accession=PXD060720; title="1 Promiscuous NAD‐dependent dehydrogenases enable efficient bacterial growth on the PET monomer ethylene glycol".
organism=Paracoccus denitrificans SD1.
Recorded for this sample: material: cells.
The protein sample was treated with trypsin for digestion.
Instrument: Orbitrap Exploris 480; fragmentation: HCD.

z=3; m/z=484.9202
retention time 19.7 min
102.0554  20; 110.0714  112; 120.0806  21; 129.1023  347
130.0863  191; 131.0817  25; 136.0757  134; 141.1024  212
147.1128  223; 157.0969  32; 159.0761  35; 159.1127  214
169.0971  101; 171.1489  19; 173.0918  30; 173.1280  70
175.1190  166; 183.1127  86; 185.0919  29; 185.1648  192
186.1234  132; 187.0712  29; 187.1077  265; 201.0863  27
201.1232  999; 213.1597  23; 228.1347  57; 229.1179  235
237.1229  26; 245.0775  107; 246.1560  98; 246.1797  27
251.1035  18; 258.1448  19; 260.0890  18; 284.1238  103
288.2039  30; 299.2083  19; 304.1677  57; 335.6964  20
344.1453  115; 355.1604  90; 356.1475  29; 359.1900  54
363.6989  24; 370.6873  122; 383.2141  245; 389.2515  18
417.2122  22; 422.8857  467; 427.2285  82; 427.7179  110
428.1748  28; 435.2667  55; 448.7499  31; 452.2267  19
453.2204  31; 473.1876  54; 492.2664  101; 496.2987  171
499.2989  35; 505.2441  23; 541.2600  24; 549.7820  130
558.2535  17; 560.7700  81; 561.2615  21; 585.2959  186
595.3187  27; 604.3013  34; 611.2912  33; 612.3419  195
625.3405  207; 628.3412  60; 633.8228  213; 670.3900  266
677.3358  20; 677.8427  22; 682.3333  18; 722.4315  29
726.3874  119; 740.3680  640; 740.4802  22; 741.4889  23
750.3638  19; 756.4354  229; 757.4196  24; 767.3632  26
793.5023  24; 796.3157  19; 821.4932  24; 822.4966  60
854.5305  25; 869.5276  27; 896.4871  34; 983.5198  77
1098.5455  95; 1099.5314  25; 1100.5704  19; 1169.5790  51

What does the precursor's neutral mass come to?
Applying (m/z − 1.00728) × 3 yields 1451.739 Da.

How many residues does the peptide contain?
The peptide is 14 residues long.

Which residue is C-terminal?
Lysine (K).

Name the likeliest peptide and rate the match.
{"VSPADSGLNPRPDK": "high"}

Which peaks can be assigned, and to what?
422.8857  y12 3+
129.1023  y1-H2O
187.1077  b2
147.1128  y1
159.1127  a2
633.8228  y12 2+
612.3419  y5
130.0863  y1-NH3
585.2959  y11 2+
549.7820  y10 2+
726.3874  y6
284.1238  int(PAD)
169.0971  b2-H2O
492.2664  y9 2+
1098.5455  y10
983.5198  y9
359.1900  y3
1169.5790  y11
896.4871  y8
448.7499  y8 2+
428.1748  int(PADSG)
595.3187  y5-NH3
541.2600  y10-NH3 2+
363.6989  y6 2+
677.8427  y13 2+ iso1
677.3358  y13 2+
258.1448  int(SGL)